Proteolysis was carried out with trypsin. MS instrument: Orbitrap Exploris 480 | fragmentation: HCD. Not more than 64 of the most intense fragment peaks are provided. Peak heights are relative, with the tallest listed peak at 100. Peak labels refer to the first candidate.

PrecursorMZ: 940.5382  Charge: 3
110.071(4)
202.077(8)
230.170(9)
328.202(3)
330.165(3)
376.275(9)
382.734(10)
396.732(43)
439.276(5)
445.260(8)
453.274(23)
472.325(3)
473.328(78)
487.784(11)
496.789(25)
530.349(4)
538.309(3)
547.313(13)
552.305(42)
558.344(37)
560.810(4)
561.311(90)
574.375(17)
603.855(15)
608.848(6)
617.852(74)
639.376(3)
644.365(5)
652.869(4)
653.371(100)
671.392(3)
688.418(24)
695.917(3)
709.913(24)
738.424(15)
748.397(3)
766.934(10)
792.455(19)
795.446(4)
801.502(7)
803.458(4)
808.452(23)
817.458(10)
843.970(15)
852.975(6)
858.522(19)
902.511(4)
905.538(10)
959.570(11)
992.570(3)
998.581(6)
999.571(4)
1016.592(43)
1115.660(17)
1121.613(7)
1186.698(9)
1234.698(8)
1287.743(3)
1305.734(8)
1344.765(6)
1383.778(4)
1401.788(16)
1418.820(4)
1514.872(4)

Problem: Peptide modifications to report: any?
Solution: Yes. Modification list: a TMT 6/10/11-plex tag on the N-terminus and a TMT 6/10/11-plex tag on K24.

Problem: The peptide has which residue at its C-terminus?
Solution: K, lysine.

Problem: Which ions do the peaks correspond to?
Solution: 376.28 (y1 +K[TMT6plex]), 473.33 (y2 +P), 574.38 (y3 +T), 688.42 (y4 +N), 801.50 (y5 +L), 858.52 (y6 +G), 959.57 (y7 +T), 1016.59 (y8 +G), 1115.66 (y9 +V), 1186.70 (y10 +A), 1287.74 (y11 +T), 1344.77 (y12 +G), 1401.79 (y13 +G), 1514.87 (y14 +L), 445.26 (b2 +[TMT6plex]-NT), 558.34 (b3 +L), 792.46 (b5 +PH), 396.73 (b5²⁺), 905.54 (b6 +L), 453.27 (b6²⁺), 992.57 (b7 +S), 496.79 (b7²⁺), 1121.61 (b8 +E), 561.31 (b8²⁺), 1234.70 (b9 +L), 617.85 (b9²⁺), 1305.73 (b10 +A), 653.37 (b10²⁺), 1418.82 (b11 +L), 709.91 (b11²⁺), 738.42 (b12²⁺ +G), 766.93 (b13²⁺ +G), 817.46 (b14²⁺ +T), 852.98 (b15²⁺ +A), 902.51 (b16²⁺ +V), 671.39 (y4-NH3), 998.58 (y8-H2O), 999.57 (y8-NH3), 1383.78 (y13-H2O), 487.78 (b7-H2O²⁺), 552.31 (b8-H2O²⁺), 608.85 (b9-H2O²⁺), 808.45 (b14-H2O²⁺), 843.97 (b15-H2O²⁺), 530.35 (a3), 330.17 (int. LSE), 110.07 (immonium H), 230.17 (whole tag)

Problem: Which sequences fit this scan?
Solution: [TMT6plex]-NTLPHLSELALGGTAVGTGLNTPK[TMT6plex] - 99%

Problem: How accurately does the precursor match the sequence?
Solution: Since the calculated m/z is 940.5392, the error works out to -1.1 ppm.

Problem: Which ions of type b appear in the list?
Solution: b2, b3, b5, b6, b7, b8, b9, b10, b11, b12, b13, b14, b15 and b16.

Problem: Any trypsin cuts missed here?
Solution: Zero.